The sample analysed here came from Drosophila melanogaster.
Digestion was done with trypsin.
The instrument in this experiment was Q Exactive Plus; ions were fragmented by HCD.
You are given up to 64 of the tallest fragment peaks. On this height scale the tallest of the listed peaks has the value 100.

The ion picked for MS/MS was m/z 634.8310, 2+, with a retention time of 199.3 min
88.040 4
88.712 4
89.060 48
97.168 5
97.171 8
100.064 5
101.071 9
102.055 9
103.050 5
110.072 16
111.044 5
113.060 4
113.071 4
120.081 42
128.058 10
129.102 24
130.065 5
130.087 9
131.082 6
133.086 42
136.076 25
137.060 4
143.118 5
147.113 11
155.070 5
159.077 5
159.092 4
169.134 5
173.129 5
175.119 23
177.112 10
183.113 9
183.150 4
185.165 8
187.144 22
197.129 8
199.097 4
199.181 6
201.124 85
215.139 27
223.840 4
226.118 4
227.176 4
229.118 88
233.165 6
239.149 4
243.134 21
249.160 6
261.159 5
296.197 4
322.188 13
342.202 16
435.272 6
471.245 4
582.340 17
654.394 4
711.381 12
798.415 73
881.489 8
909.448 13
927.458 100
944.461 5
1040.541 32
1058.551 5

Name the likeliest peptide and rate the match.
DLIESEFLFR
Confidence: 99%
Close rivals: nothing close

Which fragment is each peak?
y1 = 175.119, y2 = 322.188, y3 = 435.272, y4 = 582.340, y5 = 711.381, y6 = 798.415, y7 = 927.458, y8 = 1040.541, b2 = 229.118, b3 = 342.202, b4 = 471.245, y7-H2O = 909.448, a1 = 88.040, a2 = 201.124, internal LI-CO = 199.181, internal IE-CO = 215.139, internal LI = 227.176, internal FL-CO = 233.165, internal IE = 243.134, internal FL = 261.159, Imm-E = 102.055, Imm-F = 120.081